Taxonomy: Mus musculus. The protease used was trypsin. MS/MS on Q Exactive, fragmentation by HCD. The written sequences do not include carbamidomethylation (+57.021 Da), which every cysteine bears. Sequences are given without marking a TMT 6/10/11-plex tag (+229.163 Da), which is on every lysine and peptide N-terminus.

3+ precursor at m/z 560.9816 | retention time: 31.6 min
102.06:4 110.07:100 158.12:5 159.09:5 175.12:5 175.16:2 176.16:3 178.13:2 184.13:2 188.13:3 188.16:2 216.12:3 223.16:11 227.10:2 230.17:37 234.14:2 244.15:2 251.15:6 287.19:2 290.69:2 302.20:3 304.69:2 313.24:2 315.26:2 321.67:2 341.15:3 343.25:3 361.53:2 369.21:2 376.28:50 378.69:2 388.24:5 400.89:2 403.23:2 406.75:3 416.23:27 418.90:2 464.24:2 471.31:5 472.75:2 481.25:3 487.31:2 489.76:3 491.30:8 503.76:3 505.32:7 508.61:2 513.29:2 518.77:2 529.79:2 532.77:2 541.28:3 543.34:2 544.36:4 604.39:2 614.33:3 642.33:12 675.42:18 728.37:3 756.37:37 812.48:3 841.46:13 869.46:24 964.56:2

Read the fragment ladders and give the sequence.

Precursor record: m/z 560.9816 | charge 3+ | neutral mass 1679.923 Da.

Reading the y ions from the C-terminus, with water plus a proton (19.018) as the start:
y1 376.28: +357.26 = K(+229.16)
y2 491.30: +115.02 = D
y4 675.42: +184.12 = tentatively A + L/I, order unknown
y5 812.48: +137.06 = H
Interval from the last y ion to the full peptide (MH+): 868.45 = a gap, left open

With a proton (1.007) as the starting point, the b ladder from the N-terminus reads:
b1 287.19: +286.18 = G with the terminal +229.16
b2 416.23: +129.04 = E
b3 513.29: +97.06 = P
b4 642.33: +129.04 = E
b5 756.37: +114.04 = N
b6 869.46: +113.09 = L/I

The steps fix GEPENLH[184.12]DK, where a mass stands for residues that they leave open. L stands for leucine or isoleucine, which have the same mass.

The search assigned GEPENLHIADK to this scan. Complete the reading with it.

IA weighs 184.121, for the gap of 184.12.
Its calculated mass is 1679.925 Da, and the precursor gives 1679.923.

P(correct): 0.98
Identified fragments:
- y1 +K, 376.28
- y2 +D, 491.30
- y4 +IA, 675.42
- y5 +H, 812.48
- y5(2+), 406.75
- b1 +G, 287.19
- b2 +E, 416.23
- b3 +P, 513.29
- b4 +E, 642.33
- b5 +N, 756.37
- b6 +L, 869.46
- b7(2+) +H, 503.76
- a2, 388.24
- a4, 614.33
- a5, 728.37
- a6, 841.46
- int. LH-CO, 223.16
- int. EP, 227.10
- int. LH, 251.15
- int. PEN, 341.15
- E immonium, 102.06
- H immonium, 110.07
- tag ion, 230.17